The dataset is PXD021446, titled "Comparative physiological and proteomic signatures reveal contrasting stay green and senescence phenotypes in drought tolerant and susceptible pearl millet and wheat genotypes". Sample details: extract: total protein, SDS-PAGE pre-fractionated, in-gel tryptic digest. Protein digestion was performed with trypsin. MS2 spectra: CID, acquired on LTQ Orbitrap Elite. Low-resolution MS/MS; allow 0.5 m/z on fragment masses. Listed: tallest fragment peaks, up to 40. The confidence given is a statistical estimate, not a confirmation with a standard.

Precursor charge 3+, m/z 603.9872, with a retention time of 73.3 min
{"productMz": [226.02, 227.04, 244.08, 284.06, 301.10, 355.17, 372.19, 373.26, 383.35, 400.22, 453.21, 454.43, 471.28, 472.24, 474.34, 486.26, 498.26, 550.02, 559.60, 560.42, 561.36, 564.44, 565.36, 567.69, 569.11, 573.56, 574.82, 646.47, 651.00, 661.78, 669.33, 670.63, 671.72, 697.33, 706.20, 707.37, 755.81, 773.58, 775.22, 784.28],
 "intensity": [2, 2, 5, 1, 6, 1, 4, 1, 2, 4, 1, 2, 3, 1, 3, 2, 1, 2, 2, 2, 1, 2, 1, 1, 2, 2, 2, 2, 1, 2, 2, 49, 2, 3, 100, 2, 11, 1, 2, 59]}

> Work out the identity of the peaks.
474.34 = y4; 564.44 = y10^2+; 670.63 = y12^2+; 706.20 = y13^2+; 755.81 = y14^2+; 784.28 = y15^2+; 244.08 = b2; 301.10 = b3; 400.22 = b4; 471.28 = b5; 472.24 = b5 isotope

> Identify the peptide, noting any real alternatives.
DQGVAPDRPLDTAVLSR
Estimated probability: 0.99
Lower-ranked matches: none

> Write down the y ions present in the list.
y4, y10, y12, y13, y14 and y15.